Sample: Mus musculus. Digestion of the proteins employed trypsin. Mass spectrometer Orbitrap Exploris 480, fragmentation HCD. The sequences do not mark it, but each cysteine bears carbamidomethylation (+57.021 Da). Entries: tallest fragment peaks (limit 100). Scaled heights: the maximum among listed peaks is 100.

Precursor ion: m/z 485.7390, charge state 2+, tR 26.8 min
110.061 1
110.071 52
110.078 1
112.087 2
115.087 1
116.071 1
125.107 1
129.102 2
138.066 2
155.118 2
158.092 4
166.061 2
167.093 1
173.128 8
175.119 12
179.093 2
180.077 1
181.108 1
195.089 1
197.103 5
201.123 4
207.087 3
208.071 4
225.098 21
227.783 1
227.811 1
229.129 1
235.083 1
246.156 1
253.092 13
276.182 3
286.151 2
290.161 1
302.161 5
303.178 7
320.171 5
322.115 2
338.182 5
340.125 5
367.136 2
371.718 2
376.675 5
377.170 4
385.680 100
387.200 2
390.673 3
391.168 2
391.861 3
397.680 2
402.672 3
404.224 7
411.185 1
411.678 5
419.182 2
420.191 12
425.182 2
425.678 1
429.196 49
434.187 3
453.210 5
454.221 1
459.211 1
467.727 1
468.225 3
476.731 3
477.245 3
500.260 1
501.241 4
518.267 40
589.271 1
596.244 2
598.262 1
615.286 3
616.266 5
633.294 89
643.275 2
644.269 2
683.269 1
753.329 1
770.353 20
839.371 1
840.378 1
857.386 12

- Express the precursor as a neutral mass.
  The m/z less the proton mass (1.00728), all multiplied by 2, is 969.463 Da.

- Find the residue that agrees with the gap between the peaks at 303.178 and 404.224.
  The gap amounts to 101.046; the matching residue is threonine (T) at residue mass 101.048.

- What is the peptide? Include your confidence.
  LSHDNTGAR
How sure: confident, 99%

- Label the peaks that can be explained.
  y7^2 at 385.680, y6 at 633.294, Imm-H at 110.071, y8^2 at 429.196, y5 at 518.267, int(SH) at 225.098, y7 at 770.353, int(HD) at 253.092, y8-18^2 at 420.191, y1 at 175.119, y8 at 857.386, a2 at 173.128, y4 at 404.224, y3 at 303.178, y7-18^2 at 376.675, b3-18 at 320.171, int(SH-28) at 197.103, y6-17 at 616.266, int(SHD) at 340.125, b4 at 453.210, b3 at 338.182, y5-17 at 501.241, y1-17 at 158.092, b2 at 201.123, y7-17^2 at 377.170, int(SH-18) at 207.087, p-18^2 at 476.731, y6-18 at 615.286, Imm-R-17 at 112.087, y3-17 at 286.151, y4-17 at 387.200, int(SHD-18) at 322.115, int(HDN) at 367.136, y2-17 at 229.129, y2 at 246.156, y5-18 at 500.260, y8-18 at 839.371, y7-17 at 753.329

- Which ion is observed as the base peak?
  m/z 385.680 corresponds to y7^2, i.e. the last 7 residues (HDNTGAR), charge 2+.

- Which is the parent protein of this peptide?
  Presequence protease, mitochondrial (Pitrm1, Q8K411), residues 67 to 75.

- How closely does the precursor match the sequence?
  Calculation gives m/z 485.7387, hence an error of +0.7 ppm.